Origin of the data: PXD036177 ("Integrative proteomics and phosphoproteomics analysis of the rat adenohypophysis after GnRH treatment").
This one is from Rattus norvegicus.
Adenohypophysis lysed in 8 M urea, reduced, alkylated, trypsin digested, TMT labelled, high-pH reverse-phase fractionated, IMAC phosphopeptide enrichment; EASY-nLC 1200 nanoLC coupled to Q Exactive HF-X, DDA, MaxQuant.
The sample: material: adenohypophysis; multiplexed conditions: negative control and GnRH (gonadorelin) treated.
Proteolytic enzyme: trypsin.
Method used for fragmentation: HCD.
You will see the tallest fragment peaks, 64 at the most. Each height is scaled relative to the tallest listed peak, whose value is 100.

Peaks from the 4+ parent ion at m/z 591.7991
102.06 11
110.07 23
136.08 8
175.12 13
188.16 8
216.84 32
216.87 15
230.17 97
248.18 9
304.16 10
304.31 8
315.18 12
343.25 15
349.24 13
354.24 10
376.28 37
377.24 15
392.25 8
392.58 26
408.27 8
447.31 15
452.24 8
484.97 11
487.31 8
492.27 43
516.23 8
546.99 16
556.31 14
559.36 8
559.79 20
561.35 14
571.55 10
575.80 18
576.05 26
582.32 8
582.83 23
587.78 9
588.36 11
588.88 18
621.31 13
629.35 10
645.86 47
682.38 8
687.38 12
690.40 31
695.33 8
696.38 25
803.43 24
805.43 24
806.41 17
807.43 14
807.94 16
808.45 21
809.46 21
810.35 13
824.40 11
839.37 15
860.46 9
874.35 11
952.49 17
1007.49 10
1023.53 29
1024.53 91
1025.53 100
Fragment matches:
175.12 y1
516.23 y4
874.35 y7
408.27 b3++
645.86 b7++
696.38 b8++
803.43 b10++
860.46 b11++
315.18 y3-CH4SO
452.24 y4-CH4SO
695.33 y6-CH4SO
810.35 y7-CH4SO
687.38 b8-H2O++
575.80 parent-CH4SO++++
102.06 imm. E
110.07 imm. H
230.17 cleaved tag
576.05 parent-CH4SO++++ M+1
Potential peptides:
1. [+229.1629]-K[+229.1629]VEWSSDTVDNEHM[+15.9949]GR [90%]
Modifications: a TMT 6/10/11-plex tag on the N-terminus, a TMT 6/10/11-plex tag on K1 and oxidation on M14
Monoisotopic mass: 2363.1582 Da
Share of listed intensity explained: 30%
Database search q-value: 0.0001
Species: Rattus norvegicus
Precursor neutral mass: 2363.167 Da
Stretches of unproven order: K1-E3, W4-D7, H13-G15